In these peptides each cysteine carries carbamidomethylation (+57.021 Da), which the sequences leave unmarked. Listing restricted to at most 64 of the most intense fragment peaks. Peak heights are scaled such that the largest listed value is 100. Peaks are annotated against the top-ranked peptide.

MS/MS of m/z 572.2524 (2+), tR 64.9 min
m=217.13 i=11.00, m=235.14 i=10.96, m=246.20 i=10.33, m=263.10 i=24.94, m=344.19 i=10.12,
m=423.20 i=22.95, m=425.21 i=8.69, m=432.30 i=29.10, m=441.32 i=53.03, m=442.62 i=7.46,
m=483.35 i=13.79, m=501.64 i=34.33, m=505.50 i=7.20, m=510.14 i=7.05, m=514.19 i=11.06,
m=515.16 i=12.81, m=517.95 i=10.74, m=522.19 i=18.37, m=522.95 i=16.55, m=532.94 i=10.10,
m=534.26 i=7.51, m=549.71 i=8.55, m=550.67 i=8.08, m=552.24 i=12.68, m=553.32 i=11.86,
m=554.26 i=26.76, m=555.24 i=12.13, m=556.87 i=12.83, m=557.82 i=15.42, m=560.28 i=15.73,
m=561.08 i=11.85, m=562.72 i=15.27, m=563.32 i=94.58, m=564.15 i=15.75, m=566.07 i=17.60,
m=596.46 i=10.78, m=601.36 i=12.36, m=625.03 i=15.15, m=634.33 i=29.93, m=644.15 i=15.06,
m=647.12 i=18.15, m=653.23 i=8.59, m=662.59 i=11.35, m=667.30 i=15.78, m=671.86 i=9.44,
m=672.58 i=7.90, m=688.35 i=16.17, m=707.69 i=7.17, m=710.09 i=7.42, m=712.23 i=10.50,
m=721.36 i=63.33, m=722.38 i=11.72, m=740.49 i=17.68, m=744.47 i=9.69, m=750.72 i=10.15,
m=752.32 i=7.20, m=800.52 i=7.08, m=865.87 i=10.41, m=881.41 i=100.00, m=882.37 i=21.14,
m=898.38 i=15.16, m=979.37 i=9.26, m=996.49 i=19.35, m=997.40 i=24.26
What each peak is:
246.20  y2 +VK
432.30  y3 +W
634.33  y5 +AM
721.36  y6 +S
881.41  y7 +C
441.32  y7(2+)
996.49  y8 +D
263.10  b2 +FD
423.20  b3 +C
510.14  b4 +S
712.23  b6 +AM
898.38  b7 +W
997.40  b8 +V
235.14  a2
979.37  b8-H2O or y8-NH3
722.38  y6 13C
882.37  y7 13C
Peptide: FDCSAMWVK
Probability: 99%
Monoisotopic mass: 1142.4889 Da; Share of listed intensity explained: 41%; Bond coverage: 7 of 8; Species: Homo sapiens; Specificity: one end was not made by the enzyme

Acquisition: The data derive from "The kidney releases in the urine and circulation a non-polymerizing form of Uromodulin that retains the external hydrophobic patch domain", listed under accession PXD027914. Organism of origin: Homo sapiens. Sample details: method: Orbitrap Fusion Lumos, trypsin digest, CID. Proteins were digested with trypsin. Fragmentation = CID. MS2 resolution: low (0.5 m/z tolerance).